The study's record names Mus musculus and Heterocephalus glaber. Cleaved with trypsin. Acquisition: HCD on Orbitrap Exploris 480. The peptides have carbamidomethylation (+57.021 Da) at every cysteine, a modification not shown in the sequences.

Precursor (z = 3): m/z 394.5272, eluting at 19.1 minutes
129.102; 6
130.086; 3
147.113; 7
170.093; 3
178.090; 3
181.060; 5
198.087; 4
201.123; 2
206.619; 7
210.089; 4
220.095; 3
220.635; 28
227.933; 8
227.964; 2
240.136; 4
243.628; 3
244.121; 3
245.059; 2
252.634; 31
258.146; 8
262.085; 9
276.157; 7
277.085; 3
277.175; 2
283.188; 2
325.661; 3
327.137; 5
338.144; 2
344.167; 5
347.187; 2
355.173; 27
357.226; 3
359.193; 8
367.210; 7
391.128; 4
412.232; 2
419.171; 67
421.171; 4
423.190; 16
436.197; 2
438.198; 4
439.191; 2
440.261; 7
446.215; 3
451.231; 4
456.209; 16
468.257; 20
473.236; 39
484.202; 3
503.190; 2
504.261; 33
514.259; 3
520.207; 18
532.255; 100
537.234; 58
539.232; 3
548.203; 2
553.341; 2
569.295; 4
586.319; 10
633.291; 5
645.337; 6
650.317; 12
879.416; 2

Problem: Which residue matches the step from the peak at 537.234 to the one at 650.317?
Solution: With a residue mass of 113.084, leucine or isoleucine (L/I) matches the gap of 113.083.

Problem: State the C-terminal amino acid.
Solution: K (lysine).

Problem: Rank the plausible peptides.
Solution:
1) M[Oxidation]RDILNM[Oxidation]EK (0.99)

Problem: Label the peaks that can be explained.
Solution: {"y1-H2O": 129.102, "y1-NH3": 130.086, "y1": 147.113, "b3^2+": 210.089, "y2-H2O": 258.146, "internal NM[Oxidation]": 262.085, "y2": 276.157, "internal M[Oxidation]E": 277.085, "y5^2+": 325.661, "b3-CH4SO": 355.173, "y3-CH4SO": 359.193, "internal NM[Oxidation]E": 391.128, "b3": 419.171, "y3": 423.190, "b4-CH4SO": 468.257, "y4-CH4SO": 473.236, "a4": 504.261, "y4-NH3": 520.207, "b4": 532.255, "y4": 537.234, "y5-CH4SO": 586.319, "y5-NH3": 633.291, "b5": 645.337, "y5": 650.317}

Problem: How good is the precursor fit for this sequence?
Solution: Using the theoretical m/z of 394.5266, one obtains an error of +1.5 ppm.

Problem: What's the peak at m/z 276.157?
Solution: What appears at m/z 276.157 is y2, namely the last 2 residues (EK), charge 1+.

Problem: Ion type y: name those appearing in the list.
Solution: y1, y2, y3, y4 and y5.